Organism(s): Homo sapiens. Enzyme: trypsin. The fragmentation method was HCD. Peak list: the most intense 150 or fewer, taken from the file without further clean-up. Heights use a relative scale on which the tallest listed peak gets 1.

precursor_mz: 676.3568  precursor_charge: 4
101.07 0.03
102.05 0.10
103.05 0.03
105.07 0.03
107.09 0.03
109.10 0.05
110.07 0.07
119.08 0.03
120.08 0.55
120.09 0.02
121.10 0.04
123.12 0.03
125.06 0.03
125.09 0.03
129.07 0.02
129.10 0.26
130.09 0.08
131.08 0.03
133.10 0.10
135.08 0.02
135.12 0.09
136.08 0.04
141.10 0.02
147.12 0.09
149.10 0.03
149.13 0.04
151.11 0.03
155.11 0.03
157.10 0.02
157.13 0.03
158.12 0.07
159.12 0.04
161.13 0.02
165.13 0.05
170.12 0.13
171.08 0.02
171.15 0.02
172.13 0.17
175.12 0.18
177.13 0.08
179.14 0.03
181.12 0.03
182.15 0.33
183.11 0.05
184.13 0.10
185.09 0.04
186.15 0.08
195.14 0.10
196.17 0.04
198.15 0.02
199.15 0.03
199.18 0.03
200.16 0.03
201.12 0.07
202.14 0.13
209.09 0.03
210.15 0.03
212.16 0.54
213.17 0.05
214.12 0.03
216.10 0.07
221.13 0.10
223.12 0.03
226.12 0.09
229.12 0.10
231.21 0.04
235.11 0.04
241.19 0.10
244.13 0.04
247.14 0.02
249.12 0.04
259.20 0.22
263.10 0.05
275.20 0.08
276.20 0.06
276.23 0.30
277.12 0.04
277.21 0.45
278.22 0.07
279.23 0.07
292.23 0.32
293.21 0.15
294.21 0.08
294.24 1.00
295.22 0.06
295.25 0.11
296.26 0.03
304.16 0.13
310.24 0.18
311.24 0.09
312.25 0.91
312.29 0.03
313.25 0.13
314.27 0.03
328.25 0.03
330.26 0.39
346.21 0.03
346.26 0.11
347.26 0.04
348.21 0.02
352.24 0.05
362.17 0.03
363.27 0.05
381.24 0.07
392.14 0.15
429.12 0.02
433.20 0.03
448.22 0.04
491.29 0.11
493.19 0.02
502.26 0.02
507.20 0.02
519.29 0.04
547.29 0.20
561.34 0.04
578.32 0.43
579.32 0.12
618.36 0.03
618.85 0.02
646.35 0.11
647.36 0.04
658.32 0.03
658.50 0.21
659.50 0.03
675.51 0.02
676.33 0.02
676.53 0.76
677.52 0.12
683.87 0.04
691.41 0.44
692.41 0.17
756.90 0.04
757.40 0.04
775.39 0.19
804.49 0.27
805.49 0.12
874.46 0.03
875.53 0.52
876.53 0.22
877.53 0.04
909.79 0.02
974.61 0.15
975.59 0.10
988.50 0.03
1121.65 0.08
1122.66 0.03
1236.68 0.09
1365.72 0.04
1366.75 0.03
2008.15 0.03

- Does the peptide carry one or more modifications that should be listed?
  No, none to report.

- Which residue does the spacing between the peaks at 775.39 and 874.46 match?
  The peaks are 99.07 apart, matching valine (V) with residue mass 99.07.

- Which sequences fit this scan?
  DKGFVVEVNTTFEDFVAIISSTKR [99%]

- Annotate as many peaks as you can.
  175.12	y1 +R
491.29	y4 +STK
578.32	y5 +S
691.41	y6 +I
346.21	y6++
804.49	y7 +I
875.53	y8 +A
974.61	y9 +V
1121.65	y10 +F
561.34	y10++
1236.68	y11 +D
618.85	y11++
1365.72	y12 +E
756.90	y13++ +F
244.13	b2 +DK
448.22	b4 +GF
547.29	b5 +V
646.35	b6 +V
775.39	b7 +E
874.46	b8 +V
988.50	b9 +N
226.12	b2-H2O
216.10	b4-NH3++
757.40	b7-H2O
519.29	a5
618.36	a6
304.16	int. GFV
362.17	int. DFV
392.14	int. FED
433.20	int. DFVA
102.05	immonium E
120.08	immonium F
579.32	y5 isotope
647.36	b6 isotope
692.41	y6 isotope
876.53	y8 isotope
1122.66	y10 isotope

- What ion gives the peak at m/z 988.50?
  That peak, m/z 988.50, is b9: the first 9 residues (DKGFVVEVN), charge 1+.

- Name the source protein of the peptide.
  Pre-mRNA-processing factor 40 homolog A (PRPF40A, O75400), residues 685 to 708.

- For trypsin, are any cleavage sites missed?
  2, after K2 and K23.

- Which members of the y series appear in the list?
  y1, y4, y5, y6, y7, y8, y9, y10, y11, y12 and y13.